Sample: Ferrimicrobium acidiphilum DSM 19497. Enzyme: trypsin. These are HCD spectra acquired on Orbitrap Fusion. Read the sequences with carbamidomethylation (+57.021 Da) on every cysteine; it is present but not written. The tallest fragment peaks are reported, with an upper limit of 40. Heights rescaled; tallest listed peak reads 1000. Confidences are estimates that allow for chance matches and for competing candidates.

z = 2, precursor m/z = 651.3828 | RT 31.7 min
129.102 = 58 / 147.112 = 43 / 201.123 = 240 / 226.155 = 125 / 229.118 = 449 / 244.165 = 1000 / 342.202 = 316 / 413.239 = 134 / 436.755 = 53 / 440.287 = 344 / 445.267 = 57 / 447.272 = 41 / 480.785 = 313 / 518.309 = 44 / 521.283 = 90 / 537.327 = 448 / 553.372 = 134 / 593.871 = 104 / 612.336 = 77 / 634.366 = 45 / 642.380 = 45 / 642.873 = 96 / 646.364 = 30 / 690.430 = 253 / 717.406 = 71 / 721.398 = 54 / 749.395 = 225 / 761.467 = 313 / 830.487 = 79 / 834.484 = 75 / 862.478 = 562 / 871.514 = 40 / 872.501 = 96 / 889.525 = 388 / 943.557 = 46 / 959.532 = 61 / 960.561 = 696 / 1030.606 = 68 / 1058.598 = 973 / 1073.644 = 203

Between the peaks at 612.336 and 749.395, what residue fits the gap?
The match is histidine (H): gap 137.059, residue mass 137.059.

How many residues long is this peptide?
The peptide is 12 residues long.

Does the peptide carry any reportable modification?
No reportable modification.

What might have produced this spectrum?
#1 DLLAQAHLPVPK	very strong, 99%

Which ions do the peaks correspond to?
mz,ion
129.102,y1-H2O
147.112,y1
201.123,a2
226.155,y2-H2O
229.118,b2
244.165,y2
342.202,b3
413.239,b4
436.755,y8-NH3 2+
440.287,y4
445.267,y8 2+
447.272,internal HLPV
480.785,y9 2+
537.327,y10 2+
553.372,y5
593.871,y11 2+
612.336,b6
642.380,precursor-H2O 2+
642.873,precursor-NH3 2+
690.430,y6
721.398,a7
749.395,b7
761.467,y7
834.484,a8
862.478,b8
872.501,y8-NH3
889.525,y8
959.532,b9
960.561,y9
1030.606,a10
1058.598,b10
1073.644,y10

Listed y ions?
y1, y2, y4, y5, y6, y7, y8, y9, y10 and y11.

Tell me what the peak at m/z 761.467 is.
For m/z 761.467, the assignment is y7: the last 7 residues (AHLPVPK), charge 1+.

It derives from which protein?
Putative ABC transporter-binding protein (FEAC_27220, A0A0D8FQH5), residues 173 to 184.

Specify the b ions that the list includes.
b2, b3, b4, b6, b7, b8, b9 and b10.